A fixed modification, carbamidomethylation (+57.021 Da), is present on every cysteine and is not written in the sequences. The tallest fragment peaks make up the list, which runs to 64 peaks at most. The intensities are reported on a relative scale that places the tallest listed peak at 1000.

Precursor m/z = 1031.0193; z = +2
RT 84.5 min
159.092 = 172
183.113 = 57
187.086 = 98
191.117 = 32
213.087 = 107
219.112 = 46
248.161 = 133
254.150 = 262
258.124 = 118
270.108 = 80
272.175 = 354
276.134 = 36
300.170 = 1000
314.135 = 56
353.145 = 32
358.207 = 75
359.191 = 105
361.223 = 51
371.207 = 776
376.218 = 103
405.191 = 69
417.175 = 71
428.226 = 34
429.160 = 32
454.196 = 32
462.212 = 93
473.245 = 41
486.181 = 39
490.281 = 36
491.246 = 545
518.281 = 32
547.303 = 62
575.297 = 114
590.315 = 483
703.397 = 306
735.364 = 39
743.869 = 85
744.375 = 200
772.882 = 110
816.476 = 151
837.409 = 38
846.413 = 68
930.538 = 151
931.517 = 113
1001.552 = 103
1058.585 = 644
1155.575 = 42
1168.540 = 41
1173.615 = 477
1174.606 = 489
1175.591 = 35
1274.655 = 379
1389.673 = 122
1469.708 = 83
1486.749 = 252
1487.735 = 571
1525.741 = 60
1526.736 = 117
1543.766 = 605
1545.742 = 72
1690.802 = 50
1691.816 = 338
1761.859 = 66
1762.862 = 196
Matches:
  IWAFGPDTN(+0.98)GANLLVDQTK: 0.99
Modifications: deamidation on N9; Molecular formula: C93H141N23O30; Precursor error: +1.2 ppm; Bonds covered: 16 of 18; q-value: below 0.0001; Measured neutral mass: 2060.024 Da
Peaks accounted for:
* 159.092 = W immonium
* 191.117 = AF-CO internal
* 213.087 = PD internal
* 219.112 = AF internal
* 248.161 = y(2)+
* 258.124 = WA internal
* 270.108 = GPD internal
* 272.175 = a(2)+
* 276.134 = AFG internal
* 300.170 = b(2)+
* 314.135 = PDT internal
* 358.207 = y(3)-H2O+
* 359.191 = y(3)-NH3+
* 371.207 = b(3)+
* 376.218 = y(3)+
* 405.191 = WAF internal
* 417.175 = FGPD internal
* 429.160 = PDTN(+0.98) internal
* 462.212 = WAFG internal
* 486.181 = PDTN(+0.98)G internal
* 490.281 = a(4)+
* 491.246 = y(4)+
* 518.281 = b(4)+
* 547.303 = a(5)+
* 575.297 = b(5)+
* 590.315 = y(5)+
* 703.397 = y(6)+
* 735.364 = y(14)-NH3++
* 743.869 = y(14)++
* 816.476 = y(7)+
* 837.409 = y(16)-NH3++
* 930.538 = y(8)+
* 1001.552 = y(9)+
* 1058.585 = y(10)+
* 1173.615 = y(11)+
* 1274.655 = y(12)+
* 1389.673 = y(13)+
* 1469.708 = y(14)-NH3+
* 1486.749 = y(14)+
* 1525.741 = y(15)-H2O+
* 1526.736 = y(15)-NH3+
* 1543.766 = y(15)+
* 1690.802 = y(16)+
* 1761.859 = y(17)+

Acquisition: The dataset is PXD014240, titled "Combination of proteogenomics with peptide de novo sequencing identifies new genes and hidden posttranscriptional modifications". Species: Sordaria macrospora. Sample details: strain: R19027 (wild type); genotype: wild type; genome: PRJNA391581; material: mycelium; time: 7 days; medium: BMM liquid medium; method: trypsin digestion, pH 8. The peptides come from proteins digested with trypsin.